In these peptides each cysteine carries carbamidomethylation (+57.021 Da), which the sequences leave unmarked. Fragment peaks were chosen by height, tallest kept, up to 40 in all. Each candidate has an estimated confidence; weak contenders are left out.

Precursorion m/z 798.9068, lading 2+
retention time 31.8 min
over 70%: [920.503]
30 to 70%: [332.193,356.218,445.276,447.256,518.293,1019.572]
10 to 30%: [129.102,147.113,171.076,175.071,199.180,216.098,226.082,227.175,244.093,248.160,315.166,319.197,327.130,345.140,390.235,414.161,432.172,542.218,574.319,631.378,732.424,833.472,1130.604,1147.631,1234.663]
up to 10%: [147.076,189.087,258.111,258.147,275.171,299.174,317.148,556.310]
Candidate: SSSTSQVSTTLAGAATK (0.99)
Mods: none | Calculated monoisotopic mass: 1595.8002 Da | Mass error: -0.7 ppm | Explained intensity: 69% | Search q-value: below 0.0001 | Protein match: Golgi associated RAB2 interactor family member 3 (GARIN3, A0AC11CAZ1) | Species: Ovis aries | Observed mass: 1595.799 Da | Order taken from the database: S3-T4
Assigned peaks: {"920.50": "y10", "1019.57": "y11", "447.26": "y5", "518.29": "y6", "574.32": "y12 2+", "833.47": "y9", "345.14": "b4-H2O", "244.09": "b3-H2O", "732.42": "y8", "319.20": "y3", "216.10": "internal SQ", "631.38": "y7", "1234.66": "y13", "175.07": "b2", "171.08": "internal ST-H2O", "147.11": "y1", "129.10": "y1-H2O", "248.16": "y2", "315.17": "internal SQV", "1147.63": "y12", "390.24": "y4", "1130.60": "y12-NH3", "432.17": "b5-H2O", "147.08": "a2", "189.09": "internal ST", "317.15": "internal TSQ"}

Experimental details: The biological source of the sample is Ovis aries. The sample: strain: hair sheep. Protease used: trypsin. Measured on Q Exactive Plus.